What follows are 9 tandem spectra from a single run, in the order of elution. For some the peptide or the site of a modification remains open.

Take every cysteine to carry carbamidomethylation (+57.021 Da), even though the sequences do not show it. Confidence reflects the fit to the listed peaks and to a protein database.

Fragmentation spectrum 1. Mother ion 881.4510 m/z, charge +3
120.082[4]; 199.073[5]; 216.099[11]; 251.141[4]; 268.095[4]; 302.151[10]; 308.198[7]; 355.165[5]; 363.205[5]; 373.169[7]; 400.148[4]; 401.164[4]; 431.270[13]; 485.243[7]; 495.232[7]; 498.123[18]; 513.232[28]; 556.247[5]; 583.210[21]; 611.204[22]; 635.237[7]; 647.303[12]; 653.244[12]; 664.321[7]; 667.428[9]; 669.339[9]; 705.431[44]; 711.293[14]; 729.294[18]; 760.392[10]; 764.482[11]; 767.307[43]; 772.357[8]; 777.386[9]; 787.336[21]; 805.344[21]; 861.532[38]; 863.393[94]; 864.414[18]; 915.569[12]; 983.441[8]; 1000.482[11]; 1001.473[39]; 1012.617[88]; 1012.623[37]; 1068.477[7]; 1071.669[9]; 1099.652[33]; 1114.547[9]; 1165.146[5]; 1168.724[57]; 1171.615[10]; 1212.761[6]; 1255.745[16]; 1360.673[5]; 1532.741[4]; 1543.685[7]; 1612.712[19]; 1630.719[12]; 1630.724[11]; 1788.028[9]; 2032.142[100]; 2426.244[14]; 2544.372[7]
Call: SQS(ph)DIPFGFSQLSPPLPPPAPVKR
Confidence in the match: strong, 90%
Modified residues: phosphorylation on S3
Labelled peaks:
120.082[4] (imm F); 199.073[5] (b2-NH3); 216.099[11] (b2); 251.141[4] (?); 268.095[4] (?); 302.151[10] (internal PFG); 308.198[7] (internal PPL); 355.165[5] (?); 363.205[5] (internal PPPA); 373.169[7] (?); 400.148[4] (b4-H3PO4); 401.164[4] (?); 431.270[13] (y8^2+); 485.243[7] (?); 495.232[7] (?); 498.123[18] (b4); 513.232[28] (b5-H3PO4); 556.247[5] (?); 583.210[21] (a5); 611.204[22] (b5); 635.237[7] (?); 647.303[12] (?); 653.244[12] (?); 664.321[7] (?); 667.428[9] (y6); 669.339[9] (?); 705.431[44] (?); 711.293[14] (?); 729.294[18] (?); 760.392[10] (?); 764.482[11] (y7); 767.307[43] (?); 772.357[8] (?); 777.386[9] (?); 787.336[21] (?); 805.344[21] (?); 861.532[38] (y8); 863.393[94] (?); 864.414[18] (?); 915.569[12] (?); 983.441[8] (?); 1000.482[11] (?); 1001.473[39] (?); 1012.617[88] (?); 1012.623[37] (?); 1068.477[7] (?); 1071.669[9] (y10); 1099.652[33] (?); 1114.547[9] (?); 1165.146[5] (y22-H3PO4^2+); 1168.724[57] (y11); 1171.615[10] (?); 1212.761[6] (?); 1255.745[16] (y12); 1360.673[5] (?); 1532.741[4] (?); 1543.685[7] (?); 1612.712[19] (?); 1630.719[12] (?); 1630.724[11] (?); 1788.028[9] (y17); 2032.142[100] (y19); 2426.244[14] (?); 2544.372[7] (?)

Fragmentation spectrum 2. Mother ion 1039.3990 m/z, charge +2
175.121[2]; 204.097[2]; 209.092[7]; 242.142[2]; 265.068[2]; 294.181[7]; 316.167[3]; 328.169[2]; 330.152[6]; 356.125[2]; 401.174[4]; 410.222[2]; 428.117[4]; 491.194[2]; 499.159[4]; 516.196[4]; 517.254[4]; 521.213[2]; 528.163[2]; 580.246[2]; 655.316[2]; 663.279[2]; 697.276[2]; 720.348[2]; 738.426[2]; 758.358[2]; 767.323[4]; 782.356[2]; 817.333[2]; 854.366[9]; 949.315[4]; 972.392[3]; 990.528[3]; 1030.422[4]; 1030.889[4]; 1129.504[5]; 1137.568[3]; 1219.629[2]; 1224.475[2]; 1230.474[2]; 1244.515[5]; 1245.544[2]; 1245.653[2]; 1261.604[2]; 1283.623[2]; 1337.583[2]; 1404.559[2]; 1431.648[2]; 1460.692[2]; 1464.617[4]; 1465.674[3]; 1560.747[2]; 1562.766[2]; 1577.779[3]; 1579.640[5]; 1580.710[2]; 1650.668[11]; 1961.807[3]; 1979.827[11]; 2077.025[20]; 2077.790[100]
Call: S(ph)PYADGYDGFASSYNNGGR
Confidence in the match: strong, 85%
Runners-up: SPY(ph)ADGYDGFASSYNNGGR - very weak, 5%
The site of the modification is ambiguous.
Modified residues: phosphorylation on S1
Labelled peaks, assuming the first:
175.121[2] (y1); 204.097[2] (?); 209.092[7] (?); 242.142[2] (?); 265.068[2] (?); 294.181[7] (?); 316.167[3] (?); 328.169[2] (?); 330.152[6] (?); 356.125[2] (?); 401.174[4] (?); 410.222[2] (?); 428.117[4] (b3); 491.194[2] (?); 499.159[4] (b4); 516.196[4] (?); 517.254[4] (y5); 521.213[2] (?); 528.163[2] (?); 580.246[2] (?); 655.316[2] (?); 663.279[2] (y6-NH3); 697.276[2] (?); 720.348[2] (?); 738.426[2] (?); 758.358[2] (?); 767.323[4] (?); 782.356[2] (?); 817.333[2] (y16-NH3^2+); 854.366[9] (y8); 949.315[4] (b8); 972.392[3] (?); 990.528[3] (?); 1030.422[4] (?); 1030.889[4] (precursor-NH3^2+); 1129.504[5] (y11); 1137.568[3] (?); 1219.629[2] (?); 1224.475[2] (?); 1230.474[2] (?); 1244.515[5] (y12); 1245.544[2] (?); 1245.653[2] (?); 1261.604[2] (?); 1283.623[2] (?); 1337.583[2] (?); 1404.559[2] (?); 1431.648[2] (?); 1460.692[2] (?); 1464.617[4] (y14); 1465.674[3] (?); 1560.747[2] (?); 1562.766[2] (?); 1577.779[3] (?); 1579.640[5] (y15); 1580.710[2] (?); 1650.668[11] (y16); 1961.807[3] (?); 1979.827[11] (?); 2077.025[20] (?); 2077.790[100] (precursor)

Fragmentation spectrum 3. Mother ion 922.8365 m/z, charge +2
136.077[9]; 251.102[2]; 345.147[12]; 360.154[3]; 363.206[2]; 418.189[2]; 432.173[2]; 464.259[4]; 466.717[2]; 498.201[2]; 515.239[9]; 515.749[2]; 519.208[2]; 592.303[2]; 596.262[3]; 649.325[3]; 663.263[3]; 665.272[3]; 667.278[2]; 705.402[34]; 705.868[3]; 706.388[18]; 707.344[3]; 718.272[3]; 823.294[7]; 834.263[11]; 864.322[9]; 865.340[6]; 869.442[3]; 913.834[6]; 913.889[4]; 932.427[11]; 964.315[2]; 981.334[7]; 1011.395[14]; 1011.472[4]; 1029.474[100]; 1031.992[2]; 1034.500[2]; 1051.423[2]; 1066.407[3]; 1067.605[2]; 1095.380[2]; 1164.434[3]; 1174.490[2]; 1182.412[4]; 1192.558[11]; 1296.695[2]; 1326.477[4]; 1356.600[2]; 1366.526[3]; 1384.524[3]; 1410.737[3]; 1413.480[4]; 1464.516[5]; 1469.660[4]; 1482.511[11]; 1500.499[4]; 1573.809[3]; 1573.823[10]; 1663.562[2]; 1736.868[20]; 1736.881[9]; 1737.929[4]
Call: NTGSSSGY(ph)FGGSGSSSYY
Confidence in the match: strong, 85%
Runners-up: NTGSSS(ph)GYFGGSGSSSYY - very weak, 5%; NTGSS(ph)SGYFGGSGSSSYY - very weak, 5%
The site of the modification is ambiguous.
Modified residues: phosphorylation on Y8
Labelled peaks, assuming the first:
136.077[9] (imm Y); 251.102[2] (?); 345.147[12] (y2); 360.154[3] (b4); 363.206[2] (?); 418.189[2] (?); 432.173[2] (y3); 464.259[4] (?); 466.717[2] (?); 498.201[2] (?); 515.239[9] (?); 515.749[2] (?); 519.208[2] (y4); 592.303[2] (?); 596.262[3] (?); 649.325[3] (?); 663.263[3] (y6); 665.272[3] (?); 667.278[2] (?); 705.402[34] (?); 705.868[3] (?); 706.388[18] (?); 707.344[3] (?); 718.272[3] (?); 823.294[7] (?); 834.263[11] (b8); 864.322[9] (y9); 865.340[6] (?); 869.442[3] (?); 913.834[6] (precursor-H2O^2+); 913.889[4] (?); 932.427[11] (?); 964.315[2] (b9-NH3); 981.334[7] (b9); 1011.395[14] (y10); 1011.472[4] (?); 1029.474[100] (?); 1031.992[2] (?); 1034.500[2] (?); 1051.423[2] (?); 1066.407[3] (?); 1067.605[2] (?); 1095.380[2] (b11); 1164.434[3] (?); 1174.490[2] (?); 1182.412[4] (b12); 1192.558[11] (?); 1296.695[2] (?); 1326.477[4] (b14); 1356.600[2] (?); 1366.526[3] (?); 1384.524[3] (?); 1410.737[3] (?); 1413.480[4] (b15); 1464.516[5] (?); 1469.660[4] (?); 1482.511[11] (b16-H2O); 1500.499[4] (b16); 1573.809[3] (?); 1573.823[10] (?); 1663.562[2] (b17); 1736.868[20] (?); 1736.881[9] (?); 1737.929[4] (?)

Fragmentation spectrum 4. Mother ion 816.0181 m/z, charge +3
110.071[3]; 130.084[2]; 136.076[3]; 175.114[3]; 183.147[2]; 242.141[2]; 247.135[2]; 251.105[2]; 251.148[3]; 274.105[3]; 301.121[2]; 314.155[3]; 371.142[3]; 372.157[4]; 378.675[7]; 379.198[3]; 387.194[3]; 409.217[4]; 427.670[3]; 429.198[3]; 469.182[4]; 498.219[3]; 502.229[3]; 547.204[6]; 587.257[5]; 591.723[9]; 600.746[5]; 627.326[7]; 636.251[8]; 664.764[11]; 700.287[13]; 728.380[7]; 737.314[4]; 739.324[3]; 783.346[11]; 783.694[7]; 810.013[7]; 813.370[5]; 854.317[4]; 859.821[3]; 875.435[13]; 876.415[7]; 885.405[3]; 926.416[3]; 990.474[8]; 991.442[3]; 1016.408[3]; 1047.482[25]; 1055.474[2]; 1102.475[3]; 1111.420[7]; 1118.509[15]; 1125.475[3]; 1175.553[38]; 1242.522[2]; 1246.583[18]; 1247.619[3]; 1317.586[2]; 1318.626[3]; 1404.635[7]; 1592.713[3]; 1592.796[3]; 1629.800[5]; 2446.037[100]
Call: RRDS(ph)SGDTSSAAGAGDFTAFSFR
Confidence in the match: weak, 60%
Runners-up: RRDSS(ph)GDTSSAAGAGDFTAFSFR - very weak, 35%
The site of the modification is ambiguous.
Labelled peaks, assuming the first:
110.071[3] (?); 130.084[2] (?); 136.076[3] (?); 175.114[3] (?); 183.147[2] (?); 242.141[2] (?); 247.135[2] (?); 251.105[2] (?); 251.148[3] (?); 274.105[3] (internal GDT); 301.121[2] (?); 314.155[3] (?); 371.142[3] (?); 372.157[4] (?); 378.675[7] (b7-H3PO4^2+); 379.198[3] (?); 387.194[3] (?); 409.217[4] (y3); 427.670[3] (?); 429.198[3] (b8-H3PO4^2+); 469.182[4] (b8-H2O^2+); 498.219[3] (?); 502.229[3] (?); 547.204[6] (?); 587.257[5] (b12-H3PO4^2+); 591.723[9] (b11-H2O^2+); 600.746[5] (b11^2+); 627.326[7] (y5); 636.251[8] (b12^2+); 664.764[11] (b13^2+); 700.287[13] (b14^2+); 728.380[7] (y6); 737.314[4] (b16-H3PO4^2+); 739.324[3] (?); 783.346[11] (precursor-H3PO4^3+); 783.694[7] (?); 810.013[7] (precursor-H2O^3+); 813.370[5] (?); 854.317[4] (b7); 859.821[3] (?); 875.435[13] (y7); 876.415[7] (?); 885.405[3] (?); 926.416[3] (y19^2+); 990.474[8] (y8); 991.442[3] (?); 1016.408[3] (?); 1047.482[25] (y9); 1055.474[2] (?); 1102.475[3] (b11-H3PO4); 1111.420[7] (b10-H2O); 1118.509[15] (y10); 1125.475[3] (?); 1175.553[38] (y11); 1242.522[2] (?); 1246.583[18] (y12); 1247.619[3] (?); 1317.586[2] (?); 1318.626[3] (?); 1404.635[7] (y14); 1592.713[3] (y16); 1592.796[3] (?); 1629.800[5] (?); 2446.037[100] (precursor)

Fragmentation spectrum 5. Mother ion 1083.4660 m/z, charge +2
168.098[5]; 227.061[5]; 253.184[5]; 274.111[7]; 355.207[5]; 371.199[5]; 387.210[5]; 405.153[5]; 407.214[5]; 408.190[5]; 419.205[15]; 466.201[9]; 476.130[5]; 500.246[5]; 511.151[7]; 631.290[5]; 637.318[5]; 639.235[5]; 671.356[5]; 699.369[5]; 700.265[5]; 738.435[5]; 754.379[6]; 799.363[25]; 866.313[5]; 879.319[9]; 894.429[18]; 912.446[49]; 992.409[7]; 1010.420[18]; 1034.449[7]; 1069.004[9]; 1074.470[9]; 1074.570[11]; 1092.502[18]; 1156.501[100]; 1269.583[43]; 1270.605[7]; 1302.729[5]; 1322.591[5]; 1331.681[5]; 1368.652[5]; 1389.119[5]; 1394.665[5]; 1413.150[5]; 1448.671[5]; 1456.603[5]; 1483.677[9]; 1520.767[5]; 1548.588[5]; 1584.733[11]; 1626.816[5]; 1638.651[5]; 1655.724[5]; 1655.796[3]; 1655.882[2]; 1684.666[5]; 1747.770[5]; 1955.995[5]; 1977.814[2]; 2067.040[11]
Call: S(ph)ANGTATDVLPSYDFQPM(ox)R
Confidence in the match: moderate, 70%
Runners-up: SANGT(ph)ATDVLPSYDFQPM(ox)R - very weak, 15%
The site of the modification is ambiguous.
Labelled peaks, assuming the first:
168.098[5] (?); 227.061[5] (?); 253.184[5] (?); 274.111[7] (?); 355.207[5] (y3-CH4SO); 371.199[5] (?); 387.210[5] (?); 405.153[5] (?); 407.214[5] (?); 408.190[5] (?); 419.205[15] (y3); 466.201[9] (?); 476.130[5] (?); 500.246[5] (?); 511.151[7] (b5); 631.290[5] (?); 637.318[5] (?); 639.235[5] (?); 671.356[5] (?); 699.369[5] (?); 700.265[5] (?); 738.435[5] (?); 754.379[6] (?); 799.363[25] (?); 866.313[5] (?); 879.319[9] (b9-H2O); 894.429[18] (?); 912.446[49] (?); 992.409[7] (b10-H2O); 1010.420[18] (b10); 1034.449[7] (?); 1069.004[9] (?); 1074.470[9] (?); 1074.570[11] (?); 1092.502[18] (y9-CH4SO); 1156.501[100] (y9); 1269.583[43] (y10); 1270.605[7] (?); 1302.729[5] (?); 1322.591[5] (?); 1331.681[5] (?); 1368.652[5] (y11); 1389.119[5] (?); 1394.665[5] (?); 1413.150[5] (?); 1448.671[5] (?); 1456.603[5] (?); 1483.677[9] (y12); 1520.767[5] (?); 1548.588[5] (?); 1584.733[11] (y13); 1626.816[5] (?); 1638.651[5] (?); 1655.724[5] (?); 1655.796[3] (?); 1655.882[2] (?); 1684.666[5] (?); 1747.770[5] (?); 1955.995[5] (?); 1977.814[2] (?); 2067.040[11] (?)

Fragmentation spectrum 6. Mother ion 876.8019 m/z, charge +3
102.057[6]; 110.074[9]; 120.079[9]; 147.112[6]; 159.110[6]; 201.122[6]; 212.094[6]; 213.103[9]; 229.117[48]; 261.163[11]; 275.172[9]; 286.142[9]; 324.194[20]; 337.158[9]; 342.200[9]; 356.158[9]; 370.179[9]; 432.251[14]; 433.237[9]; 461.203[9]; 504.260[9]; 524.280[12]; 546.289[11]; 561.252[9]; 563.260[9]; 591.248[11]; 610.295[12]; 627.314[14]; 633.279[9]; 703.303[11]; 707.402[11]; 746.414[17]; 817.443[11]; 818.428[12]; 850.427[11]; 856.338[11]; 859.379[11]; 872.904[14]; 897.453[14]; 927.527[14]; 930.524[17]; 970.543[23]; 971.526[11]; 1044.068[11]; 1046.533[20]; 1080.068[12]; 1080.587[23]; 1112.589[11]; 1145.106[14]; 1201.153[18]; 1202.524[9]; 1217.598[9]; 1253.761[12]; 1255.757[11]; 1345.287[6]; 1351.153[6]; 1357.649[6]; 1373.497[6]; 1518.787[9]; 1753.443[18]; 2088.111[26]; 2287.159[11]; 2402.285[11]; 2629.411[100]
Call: EVIEAM(ox)SSINERPIILALSNPTSK
Confidence in the match: strong, 90%
Modified residues: oxidation on M6
Labelled peaks:
102.057[6] (?); 110.074[9] (?); 120.079[9] (?); 147.112[6] (y1); 159.110[6] (?); 201.122[6] (a2); 212.094[6] (?); 213.103[9] (?); 229.117[48] (b2); 261.163[11] (?); 275.172[9] (?); 286.142[9] (internal PTS); 324.194[20] (b3-H2O); 337.158[9] (?); 342.200[9] (b3); 356.158[9] (?); 370.179[9] (?); 432.251[14] (y4); 433.237[9] (?); 461.203[9] (internal IEAM(ox)); 504.260[9] (?); 524.280[12] (b5-H2O); 546.289[11] (y5); 561.252[9] (?); 563.260[9] (?); 591.248[11] (?); 610.295[12] (?); 627.314[14] (?); 633.279[9] (?); 703.303[11] (?); 707.402[11] (?); 746.414[17] (y7); 817.443[11] (y8); 818.428[12] (?); 850.427[11] (?); 856.338[11] (?); 859.379[11] (?); 872.904[14] (?); 897.453[14] (?); 927.527[14] (?); 930.524[17] (y9); 970.543[23] (y18^2+); 971.526[11] (?); 1044.068[11] (y19^2+); 1046.533[20] (?); 1080.068[12] (?); 1080.587[23] (?); 1112.589[11] (?); 1145.106[14] (?); 1201.153[18] (?); 1202.524[9] (b11-NH3); 1217.598[9] (?); 1253.761[12] (y12); 1255.757[11] (?); 1345.287[6] (?); 1351.153[6] (?); 1357.649[6] (b12-H2O); 1373.497[6] (?); 1518.787[9] (?); 1753.443[18] (?); 2088.111[26] (?); 2287.159[11] (y21); 2402.285[11] (?); 2629.411[100] (?)

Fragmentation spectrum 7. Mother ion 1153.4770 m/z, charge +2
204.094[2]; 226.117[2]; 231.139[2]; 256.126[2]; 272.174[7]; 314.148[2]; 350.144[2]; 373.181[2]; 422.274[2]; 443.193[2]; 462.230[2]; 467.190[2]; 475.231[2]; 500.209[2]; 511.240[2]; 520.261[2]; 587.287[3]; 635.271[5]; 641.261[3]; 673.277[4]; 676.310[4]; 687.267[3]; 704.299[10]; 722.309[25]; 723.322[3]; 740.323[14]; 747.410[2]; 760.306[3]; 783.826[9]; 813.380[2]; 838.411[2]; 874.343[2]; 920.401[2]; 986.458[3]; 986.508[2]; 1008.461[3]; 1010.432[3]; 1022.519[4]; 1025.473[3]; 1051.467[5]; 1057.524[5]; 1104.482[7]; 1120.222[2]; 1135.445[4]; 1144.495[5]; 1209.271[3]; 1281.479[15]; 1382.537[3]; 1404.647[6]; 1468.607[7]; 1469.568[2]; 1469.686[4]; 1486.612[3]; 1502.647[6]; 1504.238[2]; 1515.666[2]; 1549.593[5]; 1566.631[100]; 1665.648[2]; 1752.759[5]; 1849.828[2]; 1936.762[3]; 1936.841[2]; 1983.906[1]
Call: GFFDSSVPSTPM(ox)YNSSFS(ph)PR
Confidence in the match: strong, 85%
Runners-up: GFFDSSVPSTPM(ox)YNSS(ph)FSPR - very weak, 10%
The site of the modification is ambiguous.
Modified residues: oxidation on M12 and phosphorylation on S18
Labelled peaks, assuming the first:
204.094[2] (?); 226.117[2] (?); 231.139[2] (?); 256.126[2] (?); 272.174[7] (y2); 314.148[2] (?); 350.144[2] (?); 373.181[2] (?); 422.274[2] (?); 443.193[2] (?); 462.230[2] (?); 467.190[2] (b4); 475.231[2] (?); 500.209[2] (?); 511.240[2] (?); 520.261[2] (?); 587.287[3] (?); 635.271[5] (?); 641.261[3] (b6); 673.277[4] (y5); 676.310[4] (?); 687.267[3] (?); 704.299[10] (?); 722.309[25] (b7-H2O); 723.322[3] (?); 740.323[14] (b7); 747.410[2] (?); 760.306[3] (y6); 783.826[9] (y13^2+); 813.380[2] (?); 838.411[2] (?); 874.343[2] (y7); 920.401[2] (y16^2+); 986.458[3] (?); 986.508[2] (?); 1008.461[3] (?); 1010.432[3] (?); 1022.519[4] (?); 1025.473[3] (b10); 1051.467[5] (?); 1057.524[5] (?); 1104.482[7] (precursor-H3PO4^2+); 1120.222[2] (?); 1135.445[4] (?); 1144.495[5] (?); 1209.271[3] (?); 1281.479[15] (y10); 1382.537[3] (y11); 1404.647[6] (?); 1468.607[7] (?); 1469.568[2] (y12); 1469.686[4] (?); 1486.612[3] (?); 1502.647[6] (y13-CH4SO); 1504.238[2] (?); 1515.666[2] (?); 1549.593[5] (y13-NH3); 1566.631[100] (y13); 1665.648[2] (?); 1752.759[5] (y15); 1849.828[2] (?); 1936.762[3] (y17-H2O); 1936.841[2] (b18-H3PO4); 1983.906[1] (?)

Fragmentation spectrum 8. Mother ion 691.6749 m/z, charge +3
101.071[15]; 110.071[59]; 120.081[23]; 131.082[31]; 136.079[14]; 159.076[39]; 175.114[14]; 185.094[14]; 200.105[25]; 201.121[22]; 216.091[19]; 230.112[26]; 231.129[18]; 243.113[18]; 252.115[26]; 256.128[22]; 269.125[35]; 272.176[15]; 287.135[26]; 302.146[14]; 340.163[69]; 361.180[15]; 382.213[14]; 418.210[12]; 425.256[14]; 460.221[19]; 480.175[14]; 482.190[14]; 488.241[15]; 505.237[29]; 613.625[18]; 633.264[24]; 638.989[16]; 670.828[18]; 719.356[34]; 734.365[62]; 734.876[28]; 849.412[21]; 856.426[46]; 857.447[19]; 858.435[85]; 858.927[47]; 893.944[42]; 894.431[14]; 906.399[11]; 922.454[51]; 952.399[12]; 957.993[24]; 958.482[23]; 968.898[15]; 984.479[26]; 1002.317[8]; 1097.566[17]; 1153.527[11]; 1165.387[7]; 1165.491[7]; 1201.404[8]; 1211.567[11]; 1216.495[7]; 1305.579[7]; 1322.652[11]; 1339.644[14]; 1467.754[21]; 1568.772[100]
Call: SAAGAFTGAGGQLQHGTEERK
Confidence in the match: very strong, 99%
Modified residues: none
Labelled peaks:
101.071[15] (imm Q); 110.071[59] (imm H); 120.081[23] (imm F); 131.082[31] (a2); 136.079[14] (?); 159.076[39] (b2); 175.114[14] (?); 185.094[14] (?); 200.105[25] (?); 201.121[22] (?); 216.091[19] (?); 230.112[26] (b3); 231.129[18] (?); 243.113[18] (?); 252.115[26] (?); 256.128[22] (?); 269.125[35] (b4-H2O); 272.176[15] (?); 287.135[26] (b4); 302.146[14] (?); 340.163[69] (b5-H2O); 361.180[15] (?); 382.213[14] (?); 418.210[12] (?); 425.256[14] (?); 460.221[19] (?); 480.175[14] (?); 482.190[14] (?); 488.241[15] (?); 505.237[29] (b6); 613.625[18] (?); 633.264[24] (?); 638.989[16] (?); 670.828[18] (?); 719.356[34] (y6); 734.365[62] (y14^2+); 734.876[28] (?); 849.412[21] (y16-H2O^2+); 856.426[46] (y7); 857.447[19] (?); 858.435[85] (y16^2+); 858.927[47] (?); 893.944[42] (y17^2+); 894.431[14] (?); 906.399[11] (?); 922.454[51] (y18^2+); 952.399[12] (?); 957.993[24] (y19^2+); 958.482[23] (?); 968.898[15] (?); 984.479[26] (y8); 1002.317[8] (?); 1097.566[17] (y9); 1153.527[11] (?); 1165.387[7] (?); 1165.491[7] (?); 1201.404[8] (?); 1211.567[11] (?); 1216.495[7] (?); 1305.579[7] (?); 1322.652[11] (y12-NH3); 1339.644[14] (?); 1467.754[21] (y14); 1568.772[100] (y15)

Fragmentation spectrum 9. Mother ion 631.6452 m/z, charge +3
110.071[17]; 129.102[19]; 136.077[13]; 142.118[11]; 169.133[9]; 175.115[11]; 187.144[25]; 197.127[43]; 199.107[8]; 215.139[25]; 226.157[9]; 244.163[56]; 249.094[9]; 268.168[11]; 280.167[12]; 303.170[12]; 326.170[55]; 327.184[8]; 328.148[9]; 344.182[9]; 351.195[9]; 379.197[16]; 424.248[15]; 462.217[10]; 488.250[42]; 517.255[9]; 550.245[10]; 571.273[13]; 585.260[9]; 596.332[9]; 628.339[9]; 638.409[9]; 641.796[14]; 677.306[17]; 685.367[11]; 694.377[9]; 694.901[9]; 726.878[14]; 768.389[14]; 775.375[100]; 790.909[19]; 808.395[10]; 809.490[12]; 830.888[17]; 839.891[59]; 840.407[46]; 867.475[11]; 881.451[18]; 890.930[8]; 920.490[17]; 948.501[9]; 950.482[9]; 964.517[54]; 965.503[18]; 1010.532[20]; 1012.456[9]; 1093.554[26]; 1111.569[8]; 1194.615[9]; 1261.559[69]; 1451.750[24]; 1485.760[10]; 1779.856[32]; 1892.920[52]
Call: ITEPVALTRQDT(ph)PM(ox)PK
Confidence in the match: strong, 90%
Runners-up: ITEPVALT(ph)RQDTPM(ox)PK - very weak, 10%
The site of the modification is ambiguous.
Modified residues: phosphorylation on T12 and oxidation on M14
Labelled peaks, assuming the first:
110.071[17] (?); 129.102[19] (y1-H2O); 136.077[13] (?); 142.118[11] (?); 169.133[9] (?); 175.115[11] (?); 187.144[25] (a2); 197.127[43] (b2-H2O); 199.107[8] (?); 215.139[25] (b2); 226.157[9] (y2-H2O); 244.163[56] (y2); 249.094[9] (?); 268.168[11] (?); 280.167[12] (?); 303.170[12] (?); 326.170[55] (b3-H2O); 327.184[8] (?); 328.148[9] (internal TEP); 344.182[9] (b3); 351.195[9] (?); 379.197[16] (?); 424.248[15] (?); 462.217[10] (?); 488.250[42] (y4); 517.255[9] (y13^3+); 550.245[10] (?); 571.273[13] (?); 585.260[9] (y9^2+); 596.332[9] (?); 628.339[9] (y11-H3PO4^2+); 638.409[9] (?); 641.796[14] (y10^2+); 677.306[17] (y11^2+); 685.367[11] (?); 694.377[9] (?); 694.901[9] (?); 726.878[14] (?); 768.389[14] (?); 775.375[100] (y13^2+); 790.909[19] (y14-H3PO4^2+); 808.395[10] (?); 809.490[12] (?); 830.888[17] (y14-H2O^2+); 839.891[59] (y14^2+); 840.407[46] (?); 867.475[11] (?); 881.451[18] (?); 890.930[8] (?); 920.490[17] (?); 948.501[9] (?); 950.482[9] (?); 964.517[54] (?); 965.503[18] (?); 1010.532[20] (?); 1012.456[9] (?); 1093.554[26] (?); 1111.569[8] (?); 1194.615[9] (?); 1261.559[69] (?); 1451.750[24] (y13-H3PO4); 1485.760[10] (?); 1779.856[32] (y15); 1892.920[52] (precursor)

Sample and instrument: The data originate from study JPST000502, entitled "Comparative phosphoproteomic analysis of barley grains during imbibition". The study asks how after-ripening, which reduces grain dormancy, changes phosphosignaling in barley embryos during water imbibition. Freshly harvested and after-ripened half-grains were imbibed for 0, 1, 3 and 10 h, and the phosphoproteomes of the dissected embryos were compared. Digestion of the proteins employed trypsin. Recorded on TripleTOF 5600.